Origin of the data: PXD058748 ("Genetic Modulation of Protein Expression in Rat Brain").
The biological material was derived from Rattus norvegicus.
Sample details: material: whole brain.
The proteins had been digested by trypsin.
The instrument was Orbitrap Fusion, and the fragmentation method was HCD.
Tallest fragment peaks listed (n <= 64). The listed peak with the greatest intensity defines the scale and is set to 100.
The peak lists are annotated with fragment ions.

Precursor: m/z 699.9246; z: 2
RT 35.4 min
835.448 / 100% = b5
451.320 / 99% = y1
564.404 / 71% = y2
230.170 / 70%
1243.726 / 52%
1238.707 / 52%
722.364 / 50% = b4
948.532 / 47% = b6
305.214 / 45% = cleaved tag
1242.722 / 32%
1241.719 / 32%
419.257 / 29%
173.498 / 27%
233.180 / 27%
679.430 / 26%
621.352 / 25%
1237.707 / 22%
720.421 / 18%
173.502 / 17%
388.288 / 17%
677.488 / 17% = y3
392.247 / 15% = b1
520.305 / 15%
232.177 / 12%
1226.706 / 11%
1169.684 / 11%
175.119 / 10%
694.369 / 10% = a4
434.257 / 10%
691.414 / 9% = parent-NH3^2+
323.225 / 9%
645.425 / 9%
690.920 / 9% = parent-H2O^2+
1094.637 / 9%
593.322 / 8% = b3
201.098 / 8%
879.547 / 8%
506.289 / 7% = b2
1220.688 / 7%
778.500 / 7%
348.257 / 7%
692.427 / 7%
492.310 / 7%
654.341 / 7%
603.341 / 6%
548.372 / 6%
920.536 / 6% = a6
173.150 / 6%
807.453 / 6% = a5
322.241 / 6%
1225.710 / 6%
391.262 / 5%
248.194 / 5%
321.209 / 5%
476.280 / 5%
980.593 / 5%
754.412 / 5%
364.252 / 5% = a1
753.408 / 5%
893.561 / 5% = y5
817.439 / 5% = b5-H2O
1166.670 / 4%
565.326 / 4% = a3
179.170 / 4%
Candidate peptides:
#1 (+304.21)-SNSEILK(+304.21) (99%)
Elemental formula: C49[13C]14H109N11[15N]4O19
Calculated mass: 1397.8375 Da
Error: -2.1 ppm
Cleavages seen: 6 of 6
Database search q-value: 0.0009
Neutral mass: 1397.835 Da
Order not fixed by the main ion series: none